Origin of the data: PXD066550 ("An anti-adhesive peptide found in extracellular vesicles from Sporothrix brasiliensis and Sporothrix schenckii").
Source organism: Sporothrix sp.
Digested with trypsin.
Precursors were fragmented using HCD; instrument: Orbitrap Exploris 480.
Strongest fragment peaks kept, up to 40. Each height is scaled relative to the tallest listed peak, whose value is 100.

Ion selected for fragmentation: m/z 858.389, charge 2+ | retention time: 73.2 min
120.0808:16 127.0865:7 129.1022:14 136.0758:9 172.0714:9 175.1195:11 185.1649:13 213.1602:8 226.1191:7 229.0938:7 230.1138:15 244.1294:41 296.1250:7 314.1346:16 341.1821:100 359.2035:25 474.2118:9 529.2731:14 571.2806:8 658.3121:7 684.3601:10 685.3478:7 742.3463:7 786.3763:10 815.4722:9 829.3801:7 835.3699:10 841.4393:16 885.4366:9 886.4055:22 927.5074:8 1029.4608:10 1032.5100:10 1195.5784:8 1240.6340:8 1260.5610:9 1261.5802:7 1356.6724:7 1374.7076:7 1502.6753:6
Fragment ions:
175.1195  y1 +R
529.2731  y4 +PQE
658.3121  y5 +E
786.3763  y6 +Q
885.4366  y7 +V
1032.5100  y8 +F
1195.5784  y9 +Y
172.0714  b1 +(+43.01)-Q
229.0938  b2 +G
120.0808  F immonium
136.0758  Y immonium
Rank 1: (+43.01)-QGYEYFVQEPQER (confidence 0.90)
Mods: carbamylation on the N-terminus
Calculated monoisotopic mass: 1714.7587 Da
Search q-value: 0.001
Neutral mass: 1714.763 Da